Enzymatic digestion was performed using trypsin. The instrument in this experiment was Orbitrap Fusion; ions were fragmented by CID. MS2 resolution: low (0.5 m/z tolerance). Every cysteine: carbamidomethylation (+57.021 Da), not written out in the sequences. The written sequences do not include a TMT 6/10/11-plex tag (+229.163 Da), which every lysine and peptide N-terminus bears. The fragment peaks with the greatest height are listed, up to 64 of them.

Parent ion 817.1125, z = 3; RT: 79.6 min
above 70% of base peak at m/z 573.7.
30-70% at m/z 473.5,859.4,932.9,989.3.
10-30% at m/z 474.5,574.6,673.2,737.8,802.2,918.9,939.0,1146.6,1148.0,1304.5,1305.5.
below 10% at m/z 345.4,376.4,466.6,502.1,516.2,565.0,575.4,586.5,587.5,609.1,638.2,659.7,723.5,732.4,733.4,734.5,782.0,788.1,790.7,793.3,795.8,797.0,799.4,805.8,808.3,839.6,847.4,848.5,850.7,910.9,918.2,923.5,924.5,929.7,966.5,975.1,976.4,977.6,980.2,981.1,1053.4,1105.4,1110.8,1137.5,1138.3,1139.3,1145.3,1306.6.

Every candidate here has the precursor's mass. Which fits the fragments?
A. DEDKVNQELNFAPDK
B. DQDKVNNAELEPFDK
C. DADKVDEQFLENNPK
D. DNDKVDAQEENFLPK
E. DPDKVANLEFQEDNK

D; DNDKVDAQEENFLPK. b and y ions with a match: 7 for A, 9 for B, 7 for C, 23 for D and 7 for E.

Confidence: confident, 99%
Matched peaks: 345.4 -> b1+; 376.4 -> y1+; 473.5 -> y2+; 474.5 -> y2+ iso1; 573.7 -> b6++; 586.5 -> y3+; 587.5 -> y3+ iso1; 673.2 -> b8++; 733.4 -> y4+; 734.5 -> y4+ iso1; 737.8 -> b9++; 802.2 -> b10++; 859.4 -> b11++; 932.9 -> b12++; 939.0 -> y12++; 989.3 -> b13++; 1053.4 -> y14++